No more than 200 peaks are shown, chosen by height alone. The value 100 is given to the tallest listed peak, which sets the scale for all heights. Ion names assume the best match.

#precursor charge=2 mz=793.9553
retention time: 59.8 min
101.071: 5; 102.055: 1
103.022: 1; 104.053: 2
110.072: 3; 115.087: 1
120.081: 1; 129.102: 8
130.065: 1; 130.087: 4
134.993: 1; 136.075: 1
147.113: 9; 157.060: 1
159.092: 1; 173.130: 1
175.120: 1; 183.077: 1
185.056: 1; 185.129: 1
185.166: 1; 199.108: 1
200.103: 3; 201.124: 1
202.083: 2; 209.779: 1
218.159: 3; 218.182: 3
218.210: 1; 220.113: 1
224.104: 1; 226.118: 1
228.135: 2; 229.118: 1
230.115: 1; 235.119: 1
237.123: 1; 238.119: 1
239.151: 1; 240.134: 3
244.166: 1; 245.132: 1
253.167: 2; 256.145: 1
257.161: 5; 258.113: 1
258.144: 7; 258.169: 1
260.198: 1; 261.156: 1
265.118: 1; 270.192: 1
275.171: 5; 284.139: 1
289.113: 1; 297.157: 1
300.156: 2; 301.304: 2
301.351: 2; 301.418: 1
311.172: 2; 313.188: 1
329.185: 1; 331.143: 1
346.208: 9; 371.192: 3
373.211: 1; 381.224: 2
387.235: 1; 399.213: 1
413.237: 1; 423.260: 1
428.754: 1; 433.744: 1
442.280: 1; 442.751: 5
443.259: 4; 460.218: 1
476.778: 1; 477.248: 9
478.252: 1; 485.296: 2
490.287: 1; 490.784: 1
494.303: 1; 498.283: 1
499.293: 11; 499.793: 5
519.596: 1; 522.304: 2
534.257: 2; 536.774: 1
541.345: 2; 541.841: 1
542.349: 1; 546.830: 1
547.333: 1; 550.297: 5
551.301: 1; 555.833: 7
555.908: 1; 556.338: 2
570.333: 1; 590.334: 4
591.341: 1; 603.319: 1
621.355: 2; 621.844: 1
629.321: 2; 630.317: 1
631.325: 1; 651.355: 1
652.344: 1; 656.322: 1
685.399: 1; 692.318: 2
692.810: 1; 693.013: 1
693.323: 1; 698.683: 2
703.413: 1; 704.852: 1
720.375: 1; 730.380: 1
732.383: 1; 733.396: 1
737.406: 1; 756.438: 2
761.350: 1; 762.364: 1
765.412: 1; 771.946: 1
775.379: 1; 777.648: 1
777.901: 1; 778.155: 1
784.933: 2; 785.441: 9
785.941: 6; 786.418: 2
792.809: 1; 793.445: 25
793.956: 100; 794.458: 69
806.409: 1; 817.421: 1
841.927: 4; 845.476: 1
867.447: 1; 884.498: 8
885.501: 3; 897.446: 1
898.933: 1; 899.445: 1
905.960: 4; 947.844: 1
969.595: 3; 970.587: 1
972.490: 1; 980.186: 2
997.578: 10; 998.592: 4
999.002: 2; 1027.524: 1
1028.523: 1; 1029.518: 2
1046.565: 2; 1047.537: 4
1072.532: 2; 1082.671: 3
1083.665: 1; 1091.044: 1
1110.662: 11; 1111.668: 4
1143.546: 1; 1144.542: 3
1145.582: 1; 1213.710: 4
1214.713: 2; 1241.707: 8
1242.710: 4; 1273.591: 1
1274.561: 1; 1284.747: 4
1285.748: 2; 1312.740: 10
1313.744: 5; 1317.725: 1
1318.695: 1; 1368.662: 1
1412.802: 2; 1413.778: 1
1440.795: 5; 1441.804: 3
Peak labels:
y1 +K	147.113
y2 +Q	275.171
y3 +A	346.208
y4 +M	477.248
y5 +L	590.334
y6 +L	703.413
y10	1046.565
y13 +TAV	1317.725
b2 +IR	270.192
b4 +TA	442.280
b5 +V	541.345
b7 +GS	685.399
b8 +A	756.438
b9 +Q	884.498
b9(2+)	442.751
b10 +L	997.578
b10(2+)	499.293
b11 +L	1110.662
b11(2+)	555.833
b12 +M	1241.707
b12(2+)	621.355
b13 +A	1312.740
b14 +Q	1440.795
y1-H2O	129.102
y1-NH3	130.087
y2-H2O	257.161
y2-NH3	258.144
y3-NH3	329.185
y4-NH3	460.218
b2-NH3	253.167
b9-H2O(2+)	433.744
b10-H2O(2+)	490.287
b11-H2O(2+)	546.830
a11	1082.671
a12	1213.710
a13	1284.747
a14	1412.802
precursor-NH3(2+)	785.441
precursor(2+)	793.956
internal AQ	200.103
internal AVG	228.135
internal LM	245.132
internal AQL	313.188
internal MAQ	331.143
imm. Q	101.071
imm. M	104.053
y4 M+1	478.252
b10(2+) M+1	499.793
b5 M+1	542.349
b11-H2O(2+) M+1	547.333
b11(2+) M+1	556.338
y5 M+1	591.341
precursor-NH3(2+) M+1	785.941
precursor(2+) M+1	794.458
b9 M+1	885.501
a11 M+1	1083.665
b11 M+1	1111.668
a12 M+1	1214.713
b12 M+1	1242.710
a13 M+1	1285.748
b13 M+1	1313.744
b14 M+1	1441.804
Top hit: IRTAVGSAQLLMAQK
Certainty: 0.99
Molecular formula: C68H123N21O20S
Calculated monoisotopic mass: 1585.8974 Da
Precursor mass error: -0.8 ppm
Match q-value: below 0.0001
Protein's organism: Mus musculus
Precursor neutral mass: 1585.896 Da
Order taken from the database: I1-R2, T3-A4, G6-S7

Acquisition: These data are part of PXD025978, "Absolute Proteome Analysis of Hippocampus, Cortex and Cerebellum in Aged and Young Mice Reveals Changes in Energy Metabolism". Origin (species): Mus musculus. The sample: strain: C57BL/10J; extract: SDS lysate, MED FASP LysC and trypsin digest. The protein sample was treated with trypsin for digestion. How were the spectra acquired? On Q Exactive HF, using HCD.